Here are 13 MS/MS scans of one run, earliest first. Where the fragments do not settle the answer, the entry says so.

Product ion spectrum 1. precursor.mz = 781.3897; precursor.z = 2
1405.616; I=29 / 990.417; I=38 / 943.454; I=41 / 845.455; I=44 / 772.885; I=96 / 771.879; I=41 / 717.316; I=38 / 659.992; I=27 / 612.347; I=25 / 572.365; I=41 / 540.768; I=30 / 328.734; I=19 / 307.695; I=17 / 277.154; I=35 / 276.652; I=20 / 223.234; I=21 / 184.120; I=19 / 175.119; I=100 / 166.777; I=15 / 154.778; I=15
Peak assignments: 175.119 y1 +R, 572.365 y4 +QIR, 845.455 y7 +ASD, 277.154 b2 +IY, 717.316 b6, 990.417 b9 +ASD, 943.454 y8-NH3, 540.768 y9-NH3++, 772.885 precursor-NH3++
Putative peptide: IYTSHDASDQIRR
Confidence in the match: fairly confident
Precursor error: +0.2 ppm
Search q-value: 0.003

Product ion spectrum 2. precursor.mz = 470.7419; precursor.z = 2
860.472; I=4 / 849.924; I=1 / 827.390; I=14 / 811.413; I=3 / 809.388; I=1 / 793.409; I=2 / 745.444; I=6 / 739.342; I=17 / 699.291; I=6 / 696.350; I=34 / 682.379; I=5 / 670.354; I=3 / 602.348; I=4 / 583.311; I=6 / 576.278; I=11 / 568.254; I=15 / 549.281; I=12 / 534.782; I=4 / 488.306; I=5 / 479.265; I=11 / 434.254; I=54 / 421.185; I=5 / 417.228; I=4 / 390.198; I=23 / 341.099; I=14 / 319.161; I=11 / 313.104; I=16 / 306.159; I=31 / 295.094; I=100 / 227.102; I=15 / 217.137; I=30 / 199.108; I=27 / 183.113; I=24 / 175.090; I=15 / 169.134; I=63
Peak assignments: 434.254 y3 +MRK, 549.281 y4 +D, 696.350 y5 +F, 827.390 y6 +M, 417.228 y3-NH3, 809.388 y6-H2O, 217.137 a2
Putative peptide: LMFDMRK
Confidence in the match: fairly confident
Precursor error: +2.4 ppm
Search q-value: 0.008

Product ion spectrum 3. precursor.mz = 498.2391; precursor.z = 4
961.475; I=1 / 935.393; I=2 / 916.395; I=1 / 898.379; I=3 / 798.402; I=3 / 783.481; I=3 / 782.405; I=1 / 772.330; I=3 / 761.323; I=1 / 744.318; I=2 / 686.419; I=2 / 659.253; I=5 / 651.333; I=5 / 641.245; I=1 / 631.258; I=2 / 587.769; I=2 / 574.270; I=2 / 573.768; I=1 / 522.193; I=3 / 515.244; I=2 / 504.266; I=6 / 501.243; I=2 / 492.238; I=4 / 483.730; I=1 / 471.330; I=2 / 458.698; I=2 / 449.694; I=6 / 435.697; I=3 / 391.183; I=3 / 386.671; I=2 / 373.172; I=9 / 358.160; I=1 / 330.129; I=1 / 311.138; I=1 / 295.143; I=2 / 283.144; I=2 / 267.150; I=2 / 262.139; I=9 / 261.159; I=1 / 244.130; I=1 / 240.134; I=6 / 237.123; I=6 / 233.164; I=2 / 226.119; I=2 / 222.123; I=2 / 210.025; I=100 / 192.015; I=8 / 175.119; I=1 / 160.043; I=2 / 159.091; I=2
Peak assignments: 262.139 y2 +DK, 391.183 y3 +E, 504.266 y4 +L, 651.333 y5 +F, 798.402 y6 +F, 916.395 b8, 458.698 b8++, 515.244 b9++ +I, 244.130 y2-H2O, 373.172 y3-H2O, 240.134 b2-H2O, 761.323 b7-H2O, 898.379 b8-H2O, 449.694 b8-H2O++, 587.769 b10-H2O++, 358.160 internal LED, 522.193 internal PGDHD, 659.253 internal PGDHDH
Putative peptide: EKPGDHDHIYFFLEDK
Confidence in the match: fairly confident
Precursor error: +0.2 ppm
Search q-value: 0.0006

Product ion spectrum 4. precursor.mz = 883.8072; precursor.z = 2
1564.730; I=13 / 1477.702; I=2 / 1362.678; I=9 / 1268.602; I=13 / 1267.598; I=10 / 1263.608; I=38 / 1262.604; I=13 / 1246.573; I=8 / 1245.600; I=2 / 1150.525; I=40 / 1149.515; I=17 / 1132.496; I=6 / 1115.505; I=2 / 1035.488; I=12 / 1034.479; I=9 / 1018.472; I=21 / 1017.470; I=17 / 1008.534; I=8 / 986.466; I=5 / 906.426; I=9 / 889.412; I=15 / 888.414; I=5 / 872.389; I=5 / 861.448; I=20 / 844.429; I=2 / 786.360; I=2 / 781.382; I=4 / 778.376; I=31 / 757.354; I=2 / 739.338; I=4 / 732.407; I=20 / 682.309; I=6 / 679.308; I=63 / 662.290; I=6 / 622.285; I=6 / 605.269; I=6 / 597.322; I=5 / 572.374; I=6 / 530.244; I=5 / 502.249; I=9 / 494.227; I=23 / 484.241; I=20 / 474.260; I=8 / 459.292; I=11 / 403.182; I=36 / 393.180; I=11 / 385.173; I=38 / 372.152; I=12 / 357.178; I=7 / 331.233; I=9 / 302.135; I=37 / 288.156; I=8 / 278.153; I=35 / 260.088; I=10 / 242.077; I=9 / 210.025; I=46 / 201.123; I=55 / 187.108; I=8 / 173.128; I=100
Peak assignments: none made
Putative peptide: unassigned
Some peaks fit a peptide that may have been co-isolated: TVSDVLDQQVGQTDMK (2+), giving 201.123 b2, 278.153 y2, 288.156 b3, 393.180 y3, 403.182 b4, 494.227 y4, 502.249 b5, 622.285 y5, 679.308 y6, 778.376 y7, 1149.515 y10, 1262.604 y11

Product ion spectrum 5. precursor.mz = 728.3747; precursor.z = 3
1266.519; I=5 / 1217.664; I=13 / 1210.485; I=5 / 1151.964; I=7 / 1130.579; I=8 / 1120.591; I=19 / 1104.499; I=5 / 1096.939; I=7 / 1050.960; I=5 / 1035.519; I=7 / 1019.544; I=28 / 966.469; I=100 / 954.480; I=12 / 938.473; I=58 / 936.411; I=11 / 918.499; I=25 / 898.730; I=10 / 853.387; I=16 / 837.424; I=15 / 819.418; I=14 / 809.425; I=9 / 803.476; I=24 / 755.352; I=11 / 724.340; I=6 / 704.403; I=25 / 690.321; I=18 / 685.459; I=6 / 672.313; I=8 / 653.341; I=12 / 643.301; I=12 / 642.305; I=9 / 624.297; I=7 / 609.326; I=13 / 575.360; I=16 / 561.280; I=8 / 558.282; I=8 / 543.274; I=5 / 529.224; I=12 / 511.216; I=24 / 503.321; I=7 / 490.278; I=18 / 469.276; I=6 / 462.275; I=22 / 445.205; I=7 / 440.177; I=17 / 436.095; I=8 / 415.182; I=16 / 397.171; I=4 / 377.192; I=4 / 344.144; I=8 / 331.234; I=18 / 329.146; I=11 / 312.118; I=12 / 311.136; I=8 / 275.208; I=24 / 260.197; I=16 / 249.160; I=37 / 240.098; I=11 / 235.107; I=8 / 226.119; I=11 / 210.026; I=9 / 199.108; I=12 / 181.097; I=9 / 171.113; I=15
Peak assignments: 260.197 y2 +LK, 331.234 y3 +A, 462.275 y4 +M, 575.360 y5 +I, 704.403 y6 +E, 803.476 y7 +V, 918.499 y8 +D, 1019.544 y9 +T, 1120.591 y10 +T, 609.326 y11++ +P, 1035.519 y18++, 490.278 b4, 653.341 b5 +Y, 837.424 b7 +PS, 966.469 b8 +E, 819.418 b7-H2O, 249.160 a2, 938.473 a8, 171.113 internal PT-CO, 181.097 internal PT-H2O, 199.108 internal PT, 344.144 internal DVE, 377.192 internal YGR, 415.182 internal SEPT
Putative peptide: LYGRYPSEPTTDVEIMALK
Confidence in the match: confident
Precursor error: +2.0 ppm
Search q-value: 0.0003

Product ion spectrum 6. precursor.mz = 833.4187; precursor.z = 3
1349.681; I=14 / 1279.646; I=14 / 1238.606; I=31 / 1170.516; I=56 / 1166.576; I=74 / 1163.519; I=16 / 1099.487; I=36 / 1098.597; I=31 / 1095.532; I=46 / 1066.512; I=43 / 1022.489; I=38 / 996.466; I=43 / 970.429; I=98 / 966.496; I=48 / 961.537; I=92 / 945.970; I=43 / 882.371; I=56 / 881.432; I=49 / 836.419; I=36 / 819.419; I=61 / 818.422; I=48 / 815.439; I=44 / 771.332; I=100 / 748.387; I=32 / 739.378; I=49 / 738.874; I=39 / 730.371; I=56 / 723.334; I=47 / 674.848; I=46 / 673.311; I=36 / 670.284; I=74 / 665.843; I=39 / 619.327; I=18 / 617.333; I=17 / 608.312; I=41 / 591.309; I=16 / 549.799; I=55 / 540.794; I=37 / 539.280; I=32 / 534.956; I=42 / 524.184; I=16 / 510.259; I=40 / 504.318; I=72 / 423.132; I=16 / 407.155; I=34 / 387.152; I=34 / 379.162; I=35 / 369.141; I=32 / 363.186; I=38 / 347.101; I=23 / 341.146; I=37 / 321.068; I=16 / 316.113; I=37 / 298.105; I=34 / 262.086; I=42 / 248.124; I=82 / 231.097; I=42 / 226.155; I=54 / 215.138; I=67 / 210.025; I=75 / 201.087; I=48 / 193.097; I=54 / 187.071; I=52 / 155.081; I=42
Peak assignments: 248.124 y2 +TQ, 379.162 y3 +M, 608.312 y5 +KT, 723.334 y6 +D, 836.419 y7 +I, 1022.489 y8 +W, 226.155 b2 +KP, 961.537 b9, 1098.597 b10 +H, 549.799 b10++, 674.848 b12++ +YS, 738.874 b13++ +Q, 945.970 b16++ +WID, 231.097 y2-NH3, 540.794 b10-H2O++, 665.843 b12-H2O++, 730.371 b13-NH3++, 739.378 b13++ M+1
Putative peptide: KPGLYTTISHYSQWIDKTMTQ
Confidence in the match: confident
Precursor error: +1.2 ppm
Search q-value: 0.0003

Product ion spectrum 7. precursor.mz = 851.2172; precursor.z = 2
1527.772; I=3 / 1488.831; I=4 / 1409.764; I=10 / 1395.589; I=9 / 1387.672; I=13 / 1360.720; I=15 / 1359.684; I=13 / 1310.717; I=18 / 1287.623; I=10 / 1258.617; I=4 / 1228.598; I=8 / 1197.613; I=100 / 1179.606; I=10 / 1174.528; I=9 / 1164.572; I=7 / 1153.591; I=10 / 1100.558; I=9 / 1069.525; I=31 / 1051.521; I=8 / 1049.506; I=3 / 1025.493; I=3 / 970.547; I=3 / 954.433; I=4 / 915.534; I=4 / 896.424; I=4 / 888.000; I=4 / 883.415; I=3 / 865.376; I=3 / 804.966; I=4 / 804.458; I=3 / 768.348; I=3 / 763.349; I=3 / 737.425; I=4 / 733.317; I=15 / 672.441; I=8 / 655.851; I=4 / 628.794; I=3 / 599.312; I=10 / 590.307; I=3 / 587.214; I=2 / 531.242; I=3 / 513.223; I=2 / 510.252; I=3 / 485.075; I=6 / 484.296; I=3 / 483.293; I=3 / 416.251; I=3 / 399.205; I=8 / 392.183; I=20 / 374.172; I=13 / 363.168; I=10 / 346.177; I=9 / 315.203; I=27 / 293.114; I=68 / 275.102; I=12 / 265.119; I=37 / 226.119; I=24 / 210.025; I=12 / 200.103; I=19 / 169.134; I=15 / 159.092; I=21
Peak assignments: none made
Putative peptide: unknown

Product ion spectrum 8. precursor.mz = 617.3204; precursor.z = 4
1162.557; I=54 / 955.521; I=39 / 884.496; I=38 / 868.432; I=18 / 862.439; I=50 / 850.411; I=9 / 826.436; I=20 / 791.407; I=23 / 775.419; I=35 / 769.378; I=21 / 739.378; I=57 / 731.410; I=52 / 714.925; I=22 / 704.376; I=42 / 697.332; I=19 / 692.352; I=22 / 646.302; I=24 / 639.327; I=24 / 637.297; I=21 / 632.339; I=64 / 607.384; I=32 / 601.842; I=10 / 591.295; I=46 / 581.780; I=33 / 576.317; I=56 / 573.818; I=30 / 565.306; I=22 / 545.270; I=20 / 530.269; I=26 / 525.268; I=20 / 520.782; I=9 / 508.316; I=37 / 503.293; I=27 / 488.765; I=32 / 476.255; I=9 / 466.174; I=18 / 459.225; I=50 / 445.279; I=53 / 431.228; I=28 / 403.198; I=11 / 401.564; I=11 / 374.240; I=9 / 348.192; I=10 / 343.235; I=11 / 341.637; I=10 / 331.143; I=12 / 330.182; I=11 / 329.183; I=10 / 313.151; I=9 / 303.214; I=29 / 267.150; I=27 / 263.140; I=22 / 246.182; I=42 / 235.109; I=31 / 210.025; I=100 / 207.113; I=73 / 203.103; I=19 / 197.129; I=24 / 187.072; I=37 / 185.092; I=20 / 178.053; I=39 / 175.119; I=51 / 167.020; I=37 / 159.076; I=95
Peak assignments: 175.119 y1 +R, 303.214 y2 +K, 503.293 y4 +AE, 632.339 y5 +E, 731.410 y6 +V, 862.439 y7 +M, 1162.557 y11, 581.780 y11++, 646.302 y12++ +E, 329.183 b3 +QSI, 476.255 b4 +F, 637.297 y12-H2O++, 459.225 b4-NH3, 330.182 internal SIF-H2O, 348.192 internal SIF
Putative peptide: QSIFISVSVLTEGGGEMVEAEKR
Confidence in the match: fairly confident
Precursor error: +2.1 ppm
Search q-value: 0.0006

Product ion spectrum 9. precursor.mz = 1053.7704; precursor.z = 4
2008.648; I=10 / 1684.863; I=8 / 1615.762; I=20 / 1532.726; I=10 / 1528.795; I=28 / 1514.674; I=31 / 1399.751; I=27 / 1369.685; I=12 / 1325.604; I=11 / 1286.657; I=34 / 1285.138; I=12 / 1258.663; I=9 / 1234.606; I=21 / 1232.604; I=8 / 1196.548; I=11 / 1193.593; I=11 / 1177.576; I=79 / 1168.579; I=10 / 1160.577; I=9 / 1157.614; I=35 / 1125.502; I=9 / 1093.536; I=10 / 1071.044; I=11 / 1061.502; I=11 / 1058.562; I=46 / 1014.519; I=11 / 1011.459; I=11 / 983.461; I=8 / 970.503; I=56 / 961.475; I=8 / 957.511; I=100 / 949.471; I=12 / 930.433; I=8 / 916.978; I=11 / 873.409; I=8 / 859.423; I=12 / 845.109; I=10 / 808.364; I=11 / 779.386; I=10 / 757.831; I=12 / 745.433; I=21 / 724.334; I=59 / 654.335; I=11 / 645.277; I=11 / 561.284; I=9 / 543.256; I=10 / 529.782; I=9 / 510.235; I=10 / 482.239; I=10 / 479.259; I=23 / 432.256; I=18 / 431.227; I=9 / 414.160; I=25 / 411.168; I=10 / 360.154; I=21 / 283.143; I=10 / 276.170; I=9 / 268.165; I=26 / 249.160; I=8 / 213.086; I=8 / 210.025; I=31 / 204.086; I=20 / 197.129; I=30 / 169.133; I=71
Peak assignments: 276.170 y2 +TR, 432.256 y4 +GV, 745.433 y7 +NAK, 957.511 y9 +PD, 479.259 y9++, 1058.562 y10 +T, 529.782 y10++, 1157.614 y11 +V, 1286.657 y12 +E, 1399.751 y13 +I, 1528.795 y14 +E, 1684.863 y16 +GV, 970.503 y19++ +PAS, 1071.044 y21++ +NS, 724.334 b6, 1093.536 b19++, 1168.579 y23-NH3++, 1514.674 b13-NH3, 283.143 a2, 213.086 internal PD, 360.154 internal PFD, 414.160 internal PDNS
Putative peptide: YFKPGMPFDVSVYITNPDNSPASGVEIEVTPDNAKGVTR
Confidence in the match: fairly confident
Precursor error: +0.1 ppm
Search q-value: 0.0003

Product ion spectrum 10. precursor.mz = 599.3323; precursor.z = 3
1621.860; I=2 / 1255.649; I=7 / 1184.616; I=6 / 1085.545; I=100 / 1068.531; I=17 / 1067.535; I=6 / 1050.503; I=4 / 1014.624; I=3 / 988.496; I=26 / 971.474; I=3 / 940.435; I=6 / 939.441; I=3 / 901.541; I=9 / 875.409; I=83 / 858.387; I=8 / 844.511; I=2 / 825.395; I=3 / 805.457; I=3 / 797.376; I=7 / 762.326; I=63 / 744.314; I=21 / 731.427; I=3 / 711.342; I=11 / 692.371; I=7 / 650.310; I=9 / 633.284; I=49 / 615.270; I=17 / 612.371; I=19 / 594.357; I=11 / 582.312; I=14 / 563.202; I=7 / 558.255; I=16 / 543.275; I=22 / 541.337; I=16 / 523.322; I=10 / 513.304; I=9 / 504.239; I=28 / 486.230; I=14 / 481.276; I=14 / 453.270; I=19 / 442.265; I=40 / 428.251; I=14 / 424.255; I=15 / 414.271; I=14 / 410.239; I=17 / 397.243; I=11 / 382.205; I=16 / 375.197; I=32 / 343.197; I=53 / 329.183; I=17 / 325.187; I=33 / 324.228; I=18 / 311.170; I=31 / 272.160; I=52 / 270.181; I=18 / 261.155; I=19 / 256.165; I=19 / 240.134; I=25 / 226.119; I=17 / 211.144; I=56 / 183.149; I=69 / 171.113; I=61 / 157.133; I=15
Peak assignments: 261.155 y2 +NK, 375.197 y3 +N, 504.239 y4 +E, 633.284 y5 +E, 762.326 y6 +E, 875.409 y7 +L, 988.496 y8 +L, 1085.545 y9 +P, 543.275 y9++, 1184.616 y10 +V, 1255.649 y11 +A, 171.113 b2 +GI, 270.181 b3 +V, 428.251 b5 +SA, 541.337 b6 +L, 612.371 b7 +A, 486.230 y4-H2O, 615.270 y5-H2O, 744.314 y6-H2O, 858.387 y7-NH3, 971.474 y8-NH3, 1067.535 y9-H2O, 410.239 b5-H2O, 523.322 b6-H2O, 594.357 b7-H2O, 183.149 internal PL-CO, 211.144 internal PL, 256.165 internal ALA, 272.160 internal SAL, 324.228 internal PLL, 343.197 internal SALA, 453.270 internal PLLE, 582.312 internal PLLEE
Putative peptide: GIVSALAVPLLEEENNK
Confidence in the match: confident
Precursor error: +1.3 ppm
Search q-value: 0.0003

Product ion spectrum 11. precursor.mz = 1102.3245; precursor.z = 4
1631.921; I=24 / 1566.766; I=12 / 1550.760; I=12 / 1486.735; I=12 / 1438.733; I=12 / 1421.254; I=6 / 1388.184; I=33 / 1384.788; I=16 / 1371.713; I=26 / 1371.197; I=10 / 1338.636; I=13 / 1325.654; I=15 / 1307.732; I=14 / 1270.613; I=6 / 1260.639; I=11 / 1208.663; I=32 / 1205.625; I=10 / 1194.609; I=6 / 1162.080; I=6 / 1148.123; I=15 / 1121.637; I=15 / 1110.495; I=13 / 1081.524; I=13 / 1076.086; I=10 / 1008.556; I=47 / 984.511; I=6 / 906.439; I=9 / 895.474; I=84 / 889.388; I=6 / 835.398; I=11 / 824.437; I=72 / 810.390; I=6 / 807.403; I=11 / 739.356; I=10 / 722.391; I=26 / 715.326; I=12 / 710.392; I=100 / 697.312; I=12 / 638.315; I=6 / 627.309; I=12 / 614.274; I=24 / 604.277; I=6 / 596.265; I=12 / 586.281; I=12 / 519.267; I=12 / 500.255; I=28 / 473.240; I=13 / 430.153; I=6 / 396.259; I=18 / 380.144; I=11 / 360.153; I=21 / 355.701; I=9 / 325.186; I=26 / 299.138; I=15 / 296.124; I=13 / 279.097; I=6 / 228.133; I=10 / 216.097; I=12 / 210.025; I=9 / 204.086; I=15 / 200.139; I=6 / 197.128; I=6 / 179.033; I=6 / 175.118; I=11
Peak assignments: 175.118 y1 +R, 500.255 y4 +TSH, 710.392 y6 +PI, 355.701 y6++, 824.437 y7 +N, 895.474 y8 +A, 1008.556 y9 +L, 1121.637 y10 +L, 1208.663 y11 +S, 1307.732 y12 +V, 1631.921 y15 +PVQ, 1371.197 y26++, 722.391 b6, 1081.524 b9 +PFD, 1194.609 b10 +I, 1325.654 b11 +M, 1438.733 b12 +I, 1338.636 b24++, 1388.184 b25++ +V, 807.403 y7-NH3, 1260.639 y24-NH3++, 299.138 a2, 197.128 internal VP, 200.139 internal QV-CO, 228.133 internal QV, 325.186 internal PVQ, 360.153 internal PFD, 396.259 internal KPGL, 473.240 internal LPFD, 519.267 internal PAHNV, 604.277 internal PFDIM, 627.309 internal PGLPFD
Putative peptide: YYKPGLPFDIMIQVGFQDGSPAHNVPVQVSLLANPITSHR
Confidence in the match: fairly confident
Precursor error: +0.2 ppm
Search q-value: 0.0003

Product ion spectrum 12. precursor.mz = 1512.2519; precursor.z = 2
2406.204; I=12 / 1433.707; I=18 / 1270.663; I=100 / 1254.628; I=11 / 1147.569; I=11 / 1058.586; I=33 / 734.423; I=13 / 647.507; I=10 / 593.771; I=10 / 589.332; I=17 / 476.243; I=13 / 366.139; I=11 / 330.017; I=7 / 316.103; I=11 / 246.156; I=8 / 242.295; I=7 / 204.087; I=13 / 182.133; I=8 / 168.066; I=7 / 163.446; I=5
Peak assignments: 246.156 y2 +AR, 476.243 y4 +TE, 589.332 y5 +L, 1058.586 y9, 1270.663 y11 +PD, 1433.707 y12 +Y, 1147.569 b11
Putative peptide: IGLSELFDSANLC(cam)GLYPDNELLLTEAR
Confidence in the match: fairly confident
Precursor error: -2.2 ppm
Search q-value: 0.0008

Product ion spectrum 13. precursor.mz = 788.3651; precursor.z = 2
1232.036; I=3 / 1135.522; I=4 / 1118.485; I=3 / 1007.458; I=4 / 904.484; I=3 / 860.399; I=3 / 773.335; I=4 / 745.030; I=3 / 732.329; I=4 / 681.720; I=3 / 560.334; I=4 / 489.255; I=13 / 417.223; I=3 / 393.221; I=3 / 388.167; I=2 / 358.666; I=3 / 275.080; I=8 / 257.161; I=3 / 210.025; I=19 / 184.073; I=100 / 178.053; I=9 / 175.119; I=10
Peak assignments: none made
Putative peptide: no peptide assigned

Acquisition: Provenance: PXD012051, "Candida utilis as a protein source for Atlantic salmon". Organism of origin: Salmo salar. Protease used: trypsin. Mass spectrometer used: Q Exactive.